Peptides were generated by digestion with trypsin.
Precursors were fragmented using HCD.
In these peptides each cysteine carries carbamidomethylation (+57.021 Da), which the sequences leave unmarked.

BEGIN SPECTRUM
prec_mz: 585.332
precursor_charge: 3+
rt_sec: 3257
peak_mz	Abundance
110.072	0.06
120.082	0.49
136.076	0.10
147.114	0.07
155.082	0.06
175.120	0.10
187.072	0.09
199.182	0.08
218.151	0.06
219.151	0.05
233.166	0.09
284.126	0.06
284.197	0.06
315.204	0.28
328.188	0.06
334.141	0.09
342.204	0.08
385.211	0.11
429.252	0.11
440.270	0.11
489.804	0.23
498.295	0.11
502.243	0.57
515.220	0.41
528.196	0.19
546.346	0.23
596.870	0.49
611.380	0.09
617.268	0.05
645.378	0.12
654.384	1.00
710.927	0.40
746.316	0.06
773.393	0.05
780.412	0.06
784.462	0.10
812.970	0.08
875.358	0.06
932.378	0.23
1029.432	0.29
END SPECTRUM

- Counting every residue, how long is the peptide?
  16 residues in total.

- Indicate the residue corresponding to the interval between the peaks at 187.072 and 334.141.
  It works out to 147.069, which fits phenylalanine (F) (residue mass 147.068).

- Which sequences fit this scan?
  - EGFLDTLVVLHRAGAR - secure, 99%

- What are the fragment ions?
  654.384 [y12^2+], 596.870 [y11^2+], 120.082 [F immonium], 710.927 [y13^2+], 489.804 [y9^2+], 546.346 [y10^2+], 645.378 [y12-H2O^2+], 440.270 [y8^2+], 175.120 [y1], 784.462 [y14^2+], 187.072 [b2], 334.141 [b3], 812.970 [y15^2+], 110.072 [H immonium]

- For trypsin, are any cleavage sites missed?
  The peptide has 1, after R12.

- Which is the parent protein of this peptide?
  Cyclin-dependent kinase inhibitor 2A (CDKN2A, P42771), residues 88 to 103; number of other genes with the same peptide: 1.

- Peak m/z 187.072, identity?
  The ion observed at m/z 187.072 is b2. It represents the first 2 residues (EG), charge 1+.